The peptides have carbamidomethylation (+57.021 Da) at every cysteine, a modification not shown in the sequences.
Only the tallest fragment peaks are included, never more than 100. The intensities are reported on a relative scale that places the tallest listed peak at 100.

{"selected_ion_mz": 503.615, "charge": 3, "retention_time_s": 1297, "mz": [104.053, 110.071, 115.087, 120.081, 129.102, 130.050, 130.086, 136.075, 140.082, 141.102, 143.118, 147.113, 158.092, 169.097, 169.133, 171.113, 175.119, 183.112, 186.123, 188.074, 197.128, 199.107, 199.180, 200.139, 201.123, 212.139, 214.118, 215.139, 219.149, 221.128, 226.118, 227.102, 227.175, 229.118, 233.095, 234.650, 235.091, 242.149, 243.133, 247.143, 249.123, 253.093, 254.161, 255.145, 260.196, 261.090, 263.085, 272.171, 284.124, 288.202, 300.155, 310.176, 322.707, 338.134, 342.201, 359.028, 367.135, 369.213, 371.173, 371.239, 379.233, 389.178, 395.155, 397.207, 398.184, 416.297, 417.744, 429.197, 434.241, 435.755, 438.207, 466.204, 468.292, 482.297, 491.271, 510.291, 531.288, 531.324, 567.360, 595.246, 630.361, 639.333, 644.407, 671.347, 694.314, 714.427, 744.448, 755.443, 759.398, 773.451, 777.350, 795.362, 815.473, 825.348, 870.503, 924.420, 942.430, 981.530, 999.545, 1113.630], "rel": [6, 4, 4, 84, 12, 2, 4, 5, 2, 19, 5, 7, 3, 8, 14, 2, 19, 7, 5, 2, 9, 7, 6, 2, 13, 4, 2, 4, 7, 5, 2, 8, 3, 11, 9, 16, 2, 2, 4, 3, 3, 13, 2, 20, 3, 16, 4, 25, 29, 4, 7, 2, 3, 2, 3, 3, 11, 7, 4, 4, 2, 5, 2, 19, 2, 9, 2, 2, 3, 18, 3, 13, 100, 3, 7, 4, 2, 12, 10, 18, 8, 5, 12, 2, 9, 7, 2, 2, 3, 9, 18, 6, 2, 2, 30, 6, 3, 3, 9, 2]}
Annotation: 175.119 y(1); 288.202 y(2); 416.297 y(3); 531.324 y(4); 644.407 y(5); 322.707 y(5)²⁺; 773.451 y(6); 870.503 y(7); 435.755 y(7)²⁺; 999.545 y(8); 169.097 b(2); 284.124 b(3); 397.207 b(4); 510.291 b(5); 639.333 b(6); 158.092 y(1)-NH3; 200.139 y(3)-NH3²⁺; 755.443 y(6)-H2O; 981.530 y(8)-H2O; 491.271 y(8)-H2O²⁺; 141.102 a(2); 369.213 a(4); 482.297 a(5); 300.155 internal-ADL; 342.201 internal-DLI
Proposed sequence: PADLIEPELDKIR
Chance of being right: 75%
Lower-ranked matches: PADLLEPELDKIR, 20%
Precursor neutral mass: 1507.823 Da

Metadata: Experimental condition: organism: SEM1b microbial consortium (Ruminiclostridium thermocellum, Coprothermobacter proteolyticus, Methanothermobacter thermautotrophicus and others); material: cells from culture; medium: spruce cellulose medium; time: 18 h. Protease used: trypsin. Recorded with HCD fragmentation (instrument: Q Exactive).